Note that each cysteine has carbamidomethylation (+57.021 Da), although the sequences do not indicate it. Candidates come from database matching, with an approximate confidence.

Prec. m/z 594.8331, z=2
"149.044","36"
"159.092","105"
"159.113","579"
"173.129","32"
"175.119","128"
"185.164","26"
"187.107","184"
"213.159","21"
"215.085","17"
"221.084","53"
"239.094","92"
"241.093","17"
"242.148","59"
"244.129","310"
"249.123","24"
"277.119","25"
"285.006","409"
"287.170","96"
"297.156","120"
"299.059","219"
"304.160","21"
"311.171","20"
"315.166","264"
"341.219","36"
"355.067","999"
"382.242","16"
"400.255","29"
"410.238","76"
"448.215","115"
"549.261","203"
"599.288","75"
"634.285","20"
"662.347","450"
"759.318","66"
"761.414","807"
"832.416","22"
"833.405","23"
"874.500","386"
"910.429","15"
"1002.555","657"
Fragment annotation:
mz,ion
175.119,y1+ +R
304.160,y2+ +E
448.215,y4+ +GS
549.261,y5+ +T
662.347,y6+ +I
761.414,y7+ +V
874.500,y8+ +I
1002.555,y10+ +GA
187.107,b2+ +SV
244.129,b3+ +G
315.166,b4+ +A
297.156,b4-H2O+
410.238,b5-H2O+
159.113,a2+
287.170,a4+
185.164,int(IV-CO)
213.159,int(IV)
242.148,int(GAI)
341.219,int(VGAI)
Putative peptide: SVGAIVITGSER
Confidence: confident, 99%
Elemental formula: C50H89N15O18
Error: +0.5 ppm
Share of listed intensity explained: 66%
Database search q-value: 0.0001
Protein: Probable enoyl-CoA hydratase, mitochondrial (ech-6, P34559)
Observed mass: 1187.652 Da

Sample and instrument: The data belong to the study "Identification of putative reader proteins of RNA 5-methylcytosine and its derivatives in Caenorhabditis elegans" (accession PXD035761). Species: Caenorhabditis elegans. Sample details: material: whole worm lysate, RNA bait pulldown; time: gravid adult; medium: NGM plates with E. coli HB101. The proteins underwent trypsin digestion. The mass spectrometer was Q Exactive. Peaks come from MaxQuant's processed lists, in which most multiply charged fragments are given as 1+.